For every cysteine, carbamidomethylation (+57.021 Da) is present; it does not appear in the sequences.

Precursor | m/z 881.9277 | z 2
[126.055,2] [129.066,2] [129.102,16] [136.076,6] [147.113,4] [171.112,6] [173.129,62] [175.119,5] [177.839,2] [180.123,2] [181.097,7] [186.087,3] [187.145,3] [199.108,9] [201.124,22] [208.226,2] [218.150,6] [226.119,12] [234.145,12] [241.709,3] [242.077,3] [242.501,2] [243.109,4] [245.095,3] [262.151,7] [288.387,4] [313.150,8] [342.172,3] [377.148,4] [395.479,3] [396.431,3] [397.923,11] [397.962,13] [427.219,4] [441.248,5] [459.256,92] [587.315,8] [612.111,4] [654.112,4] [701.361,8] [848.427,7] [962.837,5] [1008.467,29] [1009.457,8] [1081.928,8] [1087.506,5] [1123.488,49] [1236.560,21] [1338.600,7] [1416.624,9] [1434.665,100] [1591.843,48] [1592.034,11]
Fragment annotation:
- 1434.665: y13
- 459.256: y4
- 173.129: a2
- 1123.488: y10
- 1008.467: y9
- 201.124: b2
- 1236.560: y11
- 129.102: y1-H2O
- 234.145: y2
- 226.119: internal QP
- 199.108: internal PT
- 701.361: y7
- 313.150: internal PQS
- 587.315: y6
- 181.097: internal PT-H2O
- 848.427: y8
- 171.112: internal PT-CO
- 441.248: y4-H2O
- 147.113: y1
- 427.219: internal PTID
- 243.109: internal NGA
- 129.066: internal GA
Putative peptide: SLQPTIDCFNGAPQSK (99%)
Mods: only the fixed ones | Share of listed intensity explained: 71% | Cleavages seen: 11 of 15 | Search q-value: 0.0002 | Taxon: Schistosoma mansoni | Observed mass: 1761.841 Da

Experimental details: Species sampled: Schistosoma mansoni. Experimental condition: material: esophageal fragment; time: adult, 45 days after mouse infection. Enzymatic digestion was performed using trypsin.